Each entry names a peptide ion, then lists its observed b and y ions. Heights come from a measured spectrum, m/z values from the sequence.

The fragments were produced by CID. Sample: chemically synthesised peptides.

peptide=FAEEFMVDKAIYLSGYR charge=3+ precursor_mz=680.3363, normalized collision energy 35
219.113|6 b2
338.182|3 y2
348.155|2 b3
379.695|5 y6++
395.204|29 y3
436.237|4 y7++
471.756|2 y8++
477.198|3 b4
482.236|46 y4
535.803|2 y9++
549.252|4 b9++
584.771|23 b10++
593.317|8 y10++
595.320|26 y5
624.266|3 b5
641.313|34 b11++
642.851|4 y11++
708.371|9 y12++
722.844|34 b12++
755.307|5 b6
758.383|100 y6
779.387|32 b13++
781.905|13 y13++
822.903|43 b14++
846.427|9 y14++
851.413|3 b15++
854.375|6 b7
871.467|6 y7
910.948|26 y15++
932.945|2 b16++
942.504|2 y8
946.467|7 y16++
969.402|2 b8
1097.497|2 b9
1168.534|21 b10
1281.618|10 b11
1444.682|3 b12

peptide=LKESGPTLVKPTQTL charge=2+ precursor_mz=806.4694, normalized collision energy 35
242.186|6 b2
361.208|3 y3
371.229|15 b3
393.740|3 y7++
450.282|2 y8++
458.261|6 b4
462.256|3 y4
515.282|15 b5
527.319|2 b10++
549.332|6 y10++
559.309|54 y5
575.845|2 b11++
577.843|1 y11++
612.335|3 b6
621.359|1 y12++
626.369|3 b12++
685.880|5 y13++
687.404|100 y6
690.398|36 b13++
713.383|16 b7
740.922|49 b14++
749.927|44 y14++
786.472|40 y7
826.467|28 b8
899.556|16 y8
925.535|94 b9
1000.604|4 y9
1053.630|64 b10
1097.656|42 y10
1150.683|2 b11
1154.678|28 y11
1241.710|35 y12
1251.731|9 b12
1370.753|32 y13
1379.789|4 b13

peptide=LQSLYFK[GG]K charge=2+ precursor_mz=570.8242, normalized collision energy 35
242.150|30 b2
329.182|9 b3
389.251|7 y2
442.266|3 b4
450.253|1 y6++
514.282|9 y7++
536.319|22 y3
605.329|3 b5
699.382|36 y4
752.398|1 b6
812.466|18 y5
899.499|100 y6
994.536|7 b7
1027.557|1 y7

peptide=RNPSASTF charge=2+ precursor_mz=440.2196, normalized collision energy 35
166.086|47 y1
267.134|24 y2
271.151|12 b2
354.166|12 y3
357.680|15 b7++
425.203|6 y4
455.236|6 b4
526.273|21 b5
609.288|12 y6
613.305|29 b6
714.353|100 b7

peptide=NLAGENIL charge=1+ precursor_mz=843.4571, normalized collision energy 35
485.235|16 b5
545.293|3 y5
599.278|10 b6
616.330|12 y6
712.362|100 b7
729.414|2 y7

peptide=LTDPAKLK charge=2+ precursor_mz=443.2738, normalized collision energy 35
147.113|4 y1
215.139|31 b2
260.197|5 y2
278.694|8 y5++
330.166|25 b3
336.208|28 y6++
370.221|1 b7++
386.732|20 y7++
388.292|2 y3
427.219|2 b4
459.329|2 y4
498.256|2 b5
556.382|100 y5
626.351|4 b6
671.409|96 y6
739.435|11 b7
772.456|20 y7

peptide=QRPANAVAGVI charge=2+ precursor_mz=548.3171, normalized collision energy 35
231.170|1 y2
285.167|3 b2
288.192|2 y3
359.229|3 y4
369.206|1 b7++
404.725|3 b8++
433.236|34 b9++
482.770|100 b10++
484.288|2 y10++
529.334|1 y6
737.405|8 b7
808.442|8 b8
811.467|3 y9
865.464|10 b9
964.532|2 b10

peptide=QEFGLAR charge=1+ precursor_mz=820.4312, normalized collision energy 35
405.177|2 b3
416.262|4 y4
462.198|2 b4
563.330|100 y5
575.282|3 b5
646.320|9 b6
692.373|1 y6

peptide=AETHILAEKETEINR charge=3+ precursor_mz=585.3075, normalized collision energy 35
175.119|2 y1
201.087|9 b2
266.148|1 y4++
276.642|2 b5++
289.162|12 y2
302.135|5 b3
333.184|2 b6++
368.703|2 b7++
381.193|2 y6++
402.246|32 y3
439.194|15 b4
445.241|15 y7++
497.272|6 b9++
509.762|10 y8++
531.289|31 y4
545.280|35 y9++
552.278|78 b5
561.793|40 b10++
601.822|65 y10++
612.317|6 b11++
632.336|78 y5
658.364|70 y11++
665.362|25 b6
676.838|6 b12++
726.894|52 y12++
733.380|4 b13++
736.399|25 b7
761.379|100 y6
777.418|23 y13++
790.402|4 b14++
841.939|6 y14++
865.441|38 b8
889.474|5 y7
993.536|7 b9
1018.516|2 y8
1089.553|2 y9
1122.579|1 b10
1202.638|1 y10